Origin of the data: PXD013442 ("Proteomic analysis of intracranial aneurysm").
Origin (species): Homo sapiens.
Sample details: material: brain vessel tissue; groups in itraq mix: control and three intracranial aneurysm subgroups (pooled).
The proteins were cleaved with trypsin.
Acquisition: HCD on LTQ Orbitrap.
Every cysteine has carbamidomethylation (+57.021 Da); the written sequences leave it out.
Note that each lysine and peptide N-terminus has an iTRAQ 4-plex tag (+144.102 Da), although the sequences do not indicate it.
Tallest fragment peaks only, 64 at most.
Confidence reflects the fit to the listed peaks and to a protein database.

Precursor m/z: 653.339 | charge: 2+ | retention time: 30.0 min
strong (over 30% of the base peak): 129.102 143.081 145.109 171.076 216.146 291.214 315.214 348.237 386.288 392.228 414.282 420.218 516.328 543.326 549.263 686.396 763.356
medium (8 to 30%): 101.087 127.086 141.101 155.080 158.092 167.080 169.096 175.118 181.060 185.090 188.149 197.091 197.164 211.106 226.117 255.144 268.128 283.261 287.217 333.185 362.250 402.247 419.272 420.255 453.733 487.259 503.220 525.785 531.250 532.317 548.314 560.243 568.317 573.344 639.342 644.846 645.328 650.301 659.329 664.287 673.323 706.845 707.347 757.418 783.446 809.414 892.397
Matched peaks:
y(1) +R	175.12
y(3) +GT	333.19
y(4) +S	420.22
y(5) +E	549.26
y(6) +D	664.29
y(7) +V	763.36
y(8) +E	892.40
b(1) +A	216.15
b(2) +V	315.21
b(3) +V	414.28
b(4) +E	543.33
b(6) +VD	757.42
y(1)-NH3	158.09
y(5)-H2O	531.25
a(1)	188.15
a(2)	287.22
a(3)	386.29
tag ion	145.11
Best candidate: AVVEVDESGTR (firm, 99%)
Modified residues: only the fixed ones
Formula: C51[13C]3H92N15[15N]O21
Share of listed intensity explained: 39%
From protein: Plasma serine protease inhibitor (SERPINA5, P05154)
Measured neutral mass: 1304.663 Da
Order taken from the database: G9-T10